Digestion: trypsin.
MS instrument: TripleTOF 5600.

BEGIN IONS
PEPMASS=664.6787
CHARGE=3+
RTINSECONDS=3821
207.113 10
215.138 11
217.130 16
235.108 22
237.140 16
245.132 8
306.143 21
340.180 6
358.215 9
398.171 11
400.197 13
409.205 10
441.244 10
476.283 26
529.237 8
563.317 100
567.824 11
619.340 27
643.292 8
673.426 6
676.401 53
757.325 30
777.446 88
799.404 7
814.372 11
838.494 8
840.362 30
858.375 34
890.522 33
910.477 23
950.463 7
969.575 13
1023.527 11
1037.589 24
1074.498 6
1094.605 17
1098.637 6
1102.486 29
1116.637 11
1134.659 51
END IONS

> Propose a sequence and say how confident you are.
1. VHYENNTPFLTISSITR | secure

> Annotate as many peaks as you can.
y5 = 563.317; y7 = 777.446; y6 = 676.401; y10 = 1134.659; b7 = 858.375; y8 = 890.522; b7-H2O = 840.362; b6 = 757.325; b9 = 1102.486; y4 = 476.283; y9 = 1037.589; b3 = 400.197; internal-LT = 215.138; y10-H2O = 1116.637; y10++ = 567.824; b4 = 529.237; b5 = 643.292; a9 = 1074.498

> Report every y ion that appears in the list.
y4, y5, y6, y7, y8, y9 and y10.